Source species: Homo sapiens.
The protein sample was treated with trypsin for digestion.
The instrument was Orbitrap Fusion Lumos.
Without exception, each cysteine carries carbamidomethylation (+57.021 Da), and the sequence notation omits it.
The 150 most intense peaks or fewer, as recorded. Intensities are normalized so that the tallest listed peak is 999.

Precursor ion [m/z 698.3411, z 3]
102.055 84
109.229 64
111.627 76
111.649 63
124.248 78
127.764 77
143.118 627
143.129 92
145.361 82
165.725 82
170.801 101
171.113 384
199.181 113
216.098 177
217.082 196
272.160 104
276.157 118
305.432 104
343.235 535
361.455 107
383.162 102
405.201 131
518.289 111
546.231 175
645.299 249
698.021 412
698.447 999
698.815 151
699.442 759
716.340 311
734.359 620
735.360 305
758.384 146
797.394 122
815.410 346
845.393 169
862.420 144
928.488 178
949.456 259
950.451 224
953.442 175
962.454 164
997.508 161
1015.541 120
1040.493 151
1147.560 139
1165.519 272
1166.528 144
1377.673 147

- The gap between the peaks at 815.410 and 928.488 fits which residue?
  A gap of 113.078 fits leucine or isoleucine (L/I), residue mass 113.084.

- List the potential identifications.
  1. AVTSGHYVLSESQSELEEK	confident

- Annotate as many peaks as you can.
  y2 276.157 | y3 405.201 | y4 518.289 | y6 734.359 | y7 862.420 | y8 949.456 | y10 1165.519 | y12 1377.673 | b2 171.113 | b3 272.160 | b7 716.340 | b8 815.410 | b9 928.488 | b10 1015.541 | y7-NH3 845.393 | y17-NH3²⁺ 953.442 | b8-H2O 797.394 | b10-H2O 997.508 | a2 143.118 | internal-SQ 216.098 | internal-SE 217.082 | imm. E 102.055 | y6 iso1 735.360 | y8 iso1 950.451 | y10 iso1 1166.528

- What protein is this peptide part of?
  PR domain zinc finger protein 10 (PRDM10, Q9NQV6), residues 1077 to 1095.

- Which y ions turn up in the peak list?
  y2, y3, y4, y6, y7, y8, y10 and y12.

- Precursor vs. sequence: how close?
  Computed m/z 698.3393, giving +2.6 ppm error.